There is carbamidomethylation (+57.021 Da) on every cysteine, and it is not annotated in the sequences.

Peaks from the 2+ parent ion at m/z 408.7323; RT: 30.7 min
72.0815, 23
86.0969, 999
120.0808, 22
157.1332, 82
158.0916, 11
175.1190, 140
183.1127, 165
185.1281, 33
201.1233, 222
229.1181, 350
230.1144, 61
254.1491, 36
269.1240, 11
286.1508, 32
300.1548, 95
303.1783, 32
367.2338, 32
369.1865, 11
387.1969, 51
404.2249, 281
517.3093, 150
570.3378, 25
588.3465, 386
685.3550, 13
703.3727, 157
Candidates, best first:
* LDALTQR 0.99
Modified residues: none | Chemical formula: C34H61N11O12 | Calculated mass: 815.4501 Da | Error: -0.1 ppm | Intensity explained: 91% | Backbone bonds with an ion: 6 of 6 | Precursor neutral mass: 815.450 Da | Order not fixed by the main ion series: none
Assigned peaks: immonium L/I 86.0969, internal AL-CO 157.1332, y(1)-NH3+ 158.0916, y(1)+ 175.1190, internal AL 185.1281, a(2)+ 201.1233, b(2)+ 229.1181, internal TQ 230.1144, y(2)-NH3+ 286.1508, b(3)+ 300.1548, y(2)+ 303.1783, y(3)-NH3+ 387.1969, y(3)+ 404.2249, y(4)+ 517.3093, y(5)-H2O+ 570.3378, y(5)+ 588.3465, y(6)+ 703.3727

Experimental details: The specimen is from Dreissena polymorpha. For digestion, trypsin was used. MS instrument: Q Exactive HF.